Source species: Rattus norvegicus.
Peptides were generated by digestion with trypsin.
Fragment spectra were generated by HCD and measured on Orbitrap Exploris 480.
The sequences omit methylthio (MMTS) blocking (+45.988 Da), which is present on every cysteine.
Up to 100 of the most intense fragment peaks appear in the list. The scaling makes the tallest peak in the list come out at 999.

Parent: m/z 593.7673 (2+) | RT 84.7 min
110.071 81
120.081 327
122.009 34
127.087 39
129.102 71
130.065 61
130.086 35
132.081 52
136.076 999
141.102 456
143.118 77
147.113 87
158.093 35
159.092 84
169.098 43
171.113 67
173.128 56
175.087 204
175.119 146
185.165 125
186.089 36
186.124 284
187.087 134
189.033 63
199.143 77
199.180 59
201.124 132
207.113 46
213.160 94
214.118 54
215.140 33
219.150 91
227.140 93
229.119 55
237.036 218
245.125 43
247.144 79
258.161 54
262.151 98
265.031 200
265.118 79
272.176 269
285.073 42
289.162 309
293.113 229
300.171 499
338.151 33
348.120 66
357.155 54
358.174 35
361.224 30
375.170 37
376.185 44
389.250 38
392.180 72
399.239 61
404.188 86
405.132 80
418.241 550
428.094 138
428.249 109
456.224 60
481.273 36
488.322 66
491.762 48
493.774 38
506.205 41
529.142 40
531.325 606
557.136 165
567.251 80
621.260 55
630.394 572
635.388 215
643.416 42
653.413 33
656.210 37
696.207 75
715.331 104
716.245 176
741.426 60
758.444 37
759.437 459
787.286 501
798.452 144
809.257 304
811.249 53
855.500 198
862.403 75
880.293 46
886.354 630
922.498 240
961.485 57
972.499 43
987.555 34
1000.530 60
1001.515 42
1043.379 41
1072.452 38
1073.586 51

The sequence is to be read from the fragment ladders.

A neutral mass of 1185.520 Da follows from the precursor at m/z 593.7673 with charge 2+.

y ions, from the C-terminus, starting at water plus a proton (19.018):
y1 175.119: +156.101 = R
y2 262.151: +87.032 = S
y3 361.224: +99.073 = V
y4 418.241: +57.017 = G
y5 531.325: +113.084 = L/I
y6 630.394: +99.069 = V
y7 759.437: +129.043 = E
y8 922.498: +163.061 = Y
Taking the last y ion from MH+ leaves 264.03 = possibly C(+45.99) + D

The b-ion series, read from the N-terminus, with a start of 1.007 (one proton):
b2 265.031: +264.024 = possibly C(+45.99) + D
b3 428.094: +163.063 = Y
b4 557.136: +129.042 = E
b5 656.210: +99.074 = V

Together the steps give [264.024 Da]YEVLGVSR, with each open stretch written as its mass. L = Leu or Ile.

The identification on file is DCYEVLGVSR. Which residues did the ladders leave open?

DC(mmts) weighs 264.024, for the gap of 264.024.
Peptide mass: 1185.516 Da (calculated).

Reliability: almost certain, 99%
Peak assignments: imm(Y) (136.076), y1-NH3 (158.093), y1 (175.119), a2 (237.036), y2-NH3 (245.125), y2 (262.151), b2 (265.031), y3 (361.224), internal-YEV (392.180), y4 (418.241), b3 (428.094), a4 (529.142), y5 (531.325), b4 (557.136), y6 (630.394), b5 (656.210), y7-H2O (741.426), y7 (759.437), y8 (922.498)